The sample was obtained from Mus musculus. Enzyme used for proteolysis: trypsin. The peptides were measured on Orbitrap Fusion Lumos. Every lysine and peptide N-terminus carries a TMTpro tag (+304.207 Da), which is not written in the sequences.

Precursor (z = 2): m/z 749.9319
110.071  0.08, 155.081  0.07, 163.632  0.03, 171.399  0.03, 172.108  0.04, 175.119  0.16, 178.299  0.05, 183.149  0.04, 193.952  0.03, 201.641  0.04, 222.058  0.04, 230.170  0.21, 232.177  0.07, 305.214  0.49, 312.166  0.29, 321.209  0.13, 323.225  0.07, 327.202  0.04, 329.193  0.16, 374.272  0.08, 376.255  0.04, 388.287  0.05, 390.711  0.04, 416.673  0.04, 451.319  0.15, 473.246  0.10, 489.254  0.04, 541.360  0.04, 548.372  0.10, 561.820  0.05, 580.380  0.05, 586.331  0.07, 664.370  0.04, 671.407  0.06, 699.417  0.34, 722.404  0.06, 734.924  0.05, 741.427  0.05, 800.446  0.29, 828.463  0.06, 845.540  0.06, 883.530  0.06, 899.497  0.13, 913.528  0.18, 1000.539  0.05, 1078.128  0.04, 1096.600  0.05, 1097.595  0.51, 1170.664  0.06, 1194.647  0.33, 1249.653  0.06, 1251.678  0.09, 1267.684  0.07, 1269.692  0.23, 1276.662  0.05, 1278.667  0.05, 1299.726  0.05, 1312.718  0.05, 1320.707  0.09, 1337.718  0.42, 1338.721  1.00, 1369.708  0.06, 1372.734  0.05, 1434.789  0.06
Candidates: {"PPTAELLGSPGR": "99%"}
Chemical formula: C60[13C]7H112N16[15N]2O20
Theoretical neutral mass: 1497.8476 Da
Cleavages seen: 9 of 11
Protein match: Glutathione peroxidase 3 (Gpx3, P46412)
Order taken from the database: G8-S9, P10-G11
Ions assigned:
175.119,y1
305.214,whole tag
312.166,y3-NH3
329.193,y3
374.272,a1
473.246,y5
586.331,y6
671.407,b4
699.417,y7
741.427,precursor-NH3++
800.446,b5
828.463,y8
899.497,y9
913.528,b6
1000.539,y10
1097.595,y11
1170.664,b9